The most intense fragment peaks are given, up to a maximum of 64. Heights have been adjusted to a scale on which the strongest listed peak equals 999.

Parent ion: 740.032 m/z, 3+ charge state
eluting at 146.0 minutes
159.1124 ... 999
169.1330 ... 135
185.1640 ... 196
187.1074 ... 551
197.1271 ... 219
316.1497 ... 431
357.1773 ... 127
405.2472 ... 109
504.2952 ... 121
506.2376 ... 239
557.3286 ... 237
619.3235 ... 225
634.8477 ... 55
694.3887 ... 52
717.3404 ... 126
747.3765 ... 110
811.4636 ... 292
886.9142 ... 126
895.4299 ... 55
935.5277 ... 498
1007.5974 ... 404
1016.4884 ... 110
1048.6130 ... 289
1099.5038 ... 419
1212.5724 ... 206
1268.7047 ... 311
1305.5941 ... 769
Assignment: SVEIQDIKPSENMQLAMER (confidence 90%)
Mods: none
Elemental formula: C92H156N26O33S2
Theoretical neutral mass: 2217.0770 Da
Matched intensity: 52%
Bonds covered: 8 of 18
Protein: SPFH domain/Band 7 family protein (PP_4834, Q88DJ1)
Taxon: Pseudomonas putida
Measured neutral mass: 2217.074 Da
Assigned peaks:
159.1124,a2
187.1074,b2
316.1497,b3
357.1773,int. IQD
506.2376,y4
619.3235,y5
717.3404,y12^2
747.3765,y6
886.9142,y15-NH3^2
895.4299,y15^2
1016.4884,y17^2
1305.5941,y11

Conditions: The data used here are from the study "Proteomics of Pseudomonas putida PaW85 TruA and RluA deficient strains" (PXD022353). The sample derives from Pseudomonas putida KT2440. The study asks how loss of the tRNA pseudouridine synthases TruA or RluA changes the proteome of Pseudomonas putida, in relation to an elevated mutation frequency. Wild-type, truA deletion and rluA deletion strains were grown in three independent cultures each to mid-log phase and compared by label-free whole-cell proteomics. Experimental condition: strain: PaW85 (KT2440 isogenic); material: whole cells; genotype: rluA deletion; medium: M9 glucose + casamino acids; time: mid-log phase. Protein cleavage by trypsin. The peptides were measured on LTQ Orbitrap XL.